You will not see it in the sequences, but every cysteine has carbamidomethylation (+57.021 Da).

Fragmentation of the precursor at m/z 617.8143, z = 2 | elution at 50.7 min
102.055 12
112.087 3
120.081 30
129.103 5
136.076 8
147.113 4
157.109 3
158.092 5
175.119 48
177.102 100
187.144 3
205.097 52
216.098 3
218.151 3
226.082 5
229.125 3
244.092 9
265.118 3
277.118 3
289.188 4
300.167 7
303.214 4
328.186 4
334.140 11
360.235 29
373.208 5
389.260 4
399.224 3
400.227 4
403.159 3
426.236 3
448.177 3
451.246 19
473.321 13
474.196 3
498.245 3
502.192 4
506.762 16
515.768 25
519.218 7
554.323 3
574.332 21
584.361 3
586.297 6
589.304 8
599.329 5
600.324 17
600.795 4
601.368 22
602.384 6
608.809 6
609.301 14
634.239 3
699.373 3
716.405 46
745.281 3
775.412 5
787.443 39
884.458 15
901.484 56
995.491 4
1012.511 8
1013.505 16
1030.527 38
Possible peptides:
1. GFENADQIGKR (prob. 0.99)
Mods: none | Chemical formula: C52H83N17O18 | Mass error: +3.1 ppm | Share of listed intensity explained: 79% | Cleavages seen: 9 of 10 | Cleavage: one end was not made by the enzyme | Order taken from the database: D6-Q7
Peak labels:
102.055	immonium E
112.087	immonium R-NH3
120.081	immonium F
157.109	y1-H2O+
158.092	y1-NH3+
175.119	y1+
177.102	a2+
205.097	b2+
216.098	internal EN-CO
226.082	internal EN-H2O
244.092	internal EN
277.118	internal FE
303.214	y2+
334.140	b3+
360.235	y3+
451.246	y8++
473.321	y4+
502.192	b5-NH3+
506.762	y9-H2O++
515.768	y9++
519.218	b5+
589.304	y10++
608.809	precursor-H2O++
609.301	precursor-NH3++
699.373	y6-NH3+
716.405	y6+
745.281	b7-NH3+
787.443	y7+
884.458	y8-NH3+
901.484	y8+
1012.511	y9-H2O+
1013.505	y9-NH3+
1030.527	y9+

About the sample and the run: The digestion used trypsin. Instrument: Orbitrap Exploris 480, HCD.